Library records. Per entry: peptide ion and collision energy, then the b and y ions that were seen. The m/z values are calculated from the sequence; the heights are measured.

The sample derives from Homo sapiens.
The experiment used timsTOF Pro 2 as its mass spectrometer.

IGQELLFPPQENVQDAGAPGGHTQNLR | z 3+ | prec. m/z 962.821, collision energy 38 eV
402.246 336 y(3)
428.214 668 b(4)
541.298 617 b(5)
589.805 999 y(12)++
654.382 367 b(6)
801.451 494 b(7)
882.425 51 y(17)++
979.507 489 y(9)
994.980 464 y(19)++
1043.507 612 y(20)++
1117.041 576 y(21)++
1173.583 606 y(22)++
1230.125 428 y(23)++
1294.646 918 y(24)++

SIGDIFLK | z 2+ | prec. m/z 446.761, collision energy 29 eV
258.145 331 b(3)
260.197 223 y(2)
407.265 190 y(3)
520.349 109 y(4)
635.376 205 y(5)
692.398 999 y(6)
805.482 115 y(7)

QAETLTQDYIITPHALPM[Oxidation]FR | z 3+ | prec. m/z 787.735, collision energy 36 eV
430.193 384 b(4)
492.758 970 y(8)++
543.277 355 b(5)
543.282 623 y(9)++
566.276 714 y(4)
599.824 689 y(10)++
679.360 355 y(5)
737.897 818 y(12)++
750.397 549 y(6)
795.411 541 y(13)++
806.404 339 b(14)++
859.440 512 y(14)++
909.964 396 y(15)++
966.506 553 y(16)++
984.508 574 y(8)
1017.030 999 y(17)++
1081.551 735 y(18)++

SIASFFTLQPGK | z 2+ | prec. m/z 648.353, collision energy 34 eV
272.160 520 b(3)
301.187 542 y(3)
429.246 494 y(4)
542.330 973 y(5)
643.377 393 y(6)
754.377 457 b(7)
790.446 999 y(7)
937.514 116 y(8)
1024.546 441 y(9)
1095.583 310 y(10)

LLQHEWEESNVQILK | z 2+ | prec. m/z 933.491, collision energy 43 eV
501.340 772 y(4)
621.336 515 b(5)
801.483 664 y(7)
807.415 999 b(6)
930.525 873 y(8)
936.457 520 b(7)
1059.568 796 y(9)
1245.647 425 y(10)
1266.575 508 b(10)
1365.643 766 b(11)
1374.690 389 y(11)

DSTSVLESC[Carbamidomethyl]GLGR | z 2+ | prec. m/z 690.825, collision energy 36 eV
203.066 479 b(2)
232.140 933 y(2)
345.224 590 y(3)
391.146 999 b(4)
402.246 516 y(4)
490.214 446 b(5)
562.277 776 y(5)
603.298 285 b(6)
649.309 442 y(6)
732.341 268 b(7)
778.351 640 y(7)
891.435 450 y(8)
990.504 528 y(9)
1077.536 495 y(10)
1178.583 223 y(11)
1206.531 561 b(12)

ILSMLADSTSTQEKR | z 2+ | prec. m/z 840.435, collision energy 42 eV
227.175 545 b(2)
314.207 595 b(3)
445.248 649 b(4)
558.332 763 b(5)
560.315 563 y(4)
629.369 418 b(6)
661.363 359 y(5)
744.396 518 b(7)
748.395 390 y(6)
831.428 677 b(8)
849.442 563 y(7)
932.476 418 b(9)
936.474 826 y(8)
1019.508 313 b(10)
1051.501 999 y(9)
1122.539 109 y(10)
1235.623 581 y(11)
1453.695 613 y(13)

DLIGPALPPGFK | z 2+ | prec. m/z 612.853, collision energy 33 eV
294.181 125 y(2)
342.202 286 b(3)
351.203 220 y(3)
399.224 230 b(4)
545.308 999 y(5)
567.314 181 b(6)
658.392 352 y(6)
680.398 38 b(7)
729.429 197 y(7)
826.482 371 y(8)
883.504 328 y(9)
996.588 446 y(10)
1078.593 120 b(11)

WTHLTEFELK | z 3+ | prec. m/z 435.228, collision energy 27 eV
389.239 341 y(3)
425.193 570 b(3)
508.774 692 y(8)++
536.308 999 y(4)
559.298 536 y(9)++
665.350 380 y(5)
766.398 473 y(6)
768.367 424 b(6)
879.482 663 y(7)